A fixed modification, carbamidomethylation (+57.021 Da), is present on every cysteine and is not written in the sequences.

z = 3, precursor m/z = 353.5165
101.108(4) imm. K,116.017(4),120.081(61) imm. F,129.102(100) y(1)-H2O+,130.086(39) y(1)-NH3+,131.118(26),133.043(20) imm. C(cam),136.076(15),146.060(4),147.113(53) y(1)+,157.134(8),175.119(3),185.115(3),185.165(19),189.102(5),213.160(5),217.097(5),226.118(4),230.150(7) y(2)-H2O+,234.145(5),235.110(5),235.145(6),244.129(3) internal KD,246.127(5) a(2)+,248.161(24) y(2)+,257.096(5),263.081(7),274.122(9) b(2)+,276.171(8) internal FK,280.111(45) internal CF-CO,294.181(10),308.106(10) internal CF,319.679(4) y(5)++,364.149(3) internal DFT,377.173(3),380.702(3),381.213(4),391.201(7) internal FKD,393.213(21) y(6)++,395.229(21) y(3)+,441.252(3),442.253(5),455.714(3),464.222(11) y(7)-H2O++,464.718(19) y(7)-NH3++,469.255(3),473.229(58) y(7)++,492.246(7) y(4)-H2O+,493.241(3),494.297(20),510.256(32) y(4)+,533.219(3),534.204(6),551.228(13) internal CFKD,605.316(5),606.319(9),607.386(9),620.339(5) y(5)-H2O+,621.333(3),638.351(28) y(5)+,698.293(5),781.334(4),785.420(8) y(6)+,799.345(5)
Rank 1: LCFKDFTK
P(correct): 99%
Next best: none close
Modifications: only the fixed ones | Elemental formula: C49H75N11O13S | Mass error: +1.0 ppm | Share of listed intensity explained: 73% | From protein: Dedicator of cytokinesis protein 7 (DOCK7, Q96N67) | Protein positions: 2063-2070 | Taxon: Homo sapiens | Neutral mass: 1057.528 Da

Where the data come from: The sample was sourced from Homo sapiens. Digestion: trypsin. Ions fragmented via HCD.